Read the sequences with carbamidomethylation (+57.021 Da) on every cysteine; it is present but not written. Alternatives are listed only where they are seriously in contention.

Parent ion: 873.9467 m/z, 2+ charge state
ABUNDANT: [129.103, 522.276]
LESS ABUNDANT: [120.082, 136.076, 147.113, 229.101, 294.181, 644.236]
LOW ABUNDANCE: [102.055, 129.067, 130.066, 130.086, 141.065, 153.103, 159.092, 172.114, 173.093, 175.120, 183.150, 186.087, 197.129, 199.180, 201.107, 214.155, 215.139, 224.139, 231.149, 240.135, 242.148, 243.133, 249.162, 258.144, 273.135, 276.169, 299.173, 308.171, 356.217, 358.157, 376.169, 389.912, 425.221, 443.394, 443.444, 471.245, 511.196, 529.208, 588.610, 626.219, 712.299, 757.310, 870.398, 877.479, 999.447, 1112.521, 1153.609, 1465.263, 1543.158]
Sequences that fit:
* (pyro)-QCKEDLIELLPMFK - 0.99
Elemental formula: C79H127N17O23S2 | Monoisotopic mass: 1745.8732 Da | Error: +3.2 ppm | Share of listed intensity explained: 76% | Precursor neutral mass: 1745.879 Da | Stretches of unproven order: Q1-E4
Fragment matches:
* 522.276 = y4
* 129.103 = y1-H2O
* 294.181 = y2
* 120.082 = immonium F
* 147.113 = y1
* 229.101 = internal-PM
* 644.236 = b5
* 529.208 = b4
* 130.086 = y1-NH3
* 201.107 = internal-PM-CO
* 243.133 = internal-IE
* 757.310 = b6
* 356.217 = internal-LIE
* 471.245 = internal-EDLI
* 511.196 = b4-H2O
* 999.447 = b8
* 870.398 = b7
* 425.221 = y3
* 276.169 = y2-H2O
* 1112.521 = b9
* 215.139 = internal-IE-CO
* 102.055 = immonium E
* 877.479 = y7
* 626.219 = b5-H2O
* 240.135 = internal-KE-H2O
* 258.144 = internal-KE
* 376.169 = internal-PMF

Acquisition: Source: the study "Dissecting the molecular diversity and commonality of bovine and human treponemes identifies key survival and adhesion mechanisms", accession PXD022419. The sample: material: cell pellet. Digested with trypsin. Acquisition was done on Q Exactive.